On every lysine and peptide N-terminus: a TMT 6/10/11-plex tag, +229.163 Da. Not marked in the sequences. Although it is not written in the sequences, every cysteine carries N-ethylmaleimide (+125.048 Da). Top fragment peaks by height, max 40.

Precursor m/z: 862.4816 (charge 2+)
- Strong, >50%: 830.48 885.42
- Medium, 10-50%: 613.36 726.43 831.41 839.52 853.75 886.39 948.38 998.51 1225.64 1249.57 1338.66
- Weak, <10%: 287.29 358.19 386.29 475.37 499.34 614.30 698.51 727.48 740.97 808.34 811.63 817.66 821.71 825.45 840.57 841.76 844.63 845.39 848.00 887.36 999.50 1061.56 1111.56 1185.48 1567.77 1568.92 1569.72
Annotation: 475.37 is y2 +VK; 817.66 is y5 +NLD; 948.38 is y6 +M; 1061.56 is y7 +L; 1249.57 is b9; 358.19 is y1-18; 853.75 is p-18^2
Hits:
1. NAM(+15.99)TLMNLDVK, 0.90
PTMs: oxidation on M3
Chemical formula: C68[13C]8H132N16[15N]2O22S2
Theoretical neutral mass: 1722.9414 Da
Precursor error: +4.2 ppm
Share of listed intensity explained: 12%
Cleavages seen: 4 of 10
Protein: Protein mono-ADP-ribosyltransferase PARP3 (Parp3, Q3ULW8)
Observed mass: 1722.949 Da

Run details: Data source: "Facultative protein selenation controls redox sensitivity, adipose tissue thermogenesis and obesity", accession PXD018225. Organism: Mus musculus. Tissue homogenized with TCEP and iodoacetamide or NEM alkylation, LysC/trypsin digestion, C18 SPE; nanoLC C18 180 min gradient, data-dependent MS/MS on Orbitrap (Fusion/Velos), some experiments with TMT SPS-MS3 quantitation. For digestion, trypsin was used. Spectra from LTQ Orbitrap Velos, fragmentation method CID. Fragment m/z values are accurate only to about 0.5.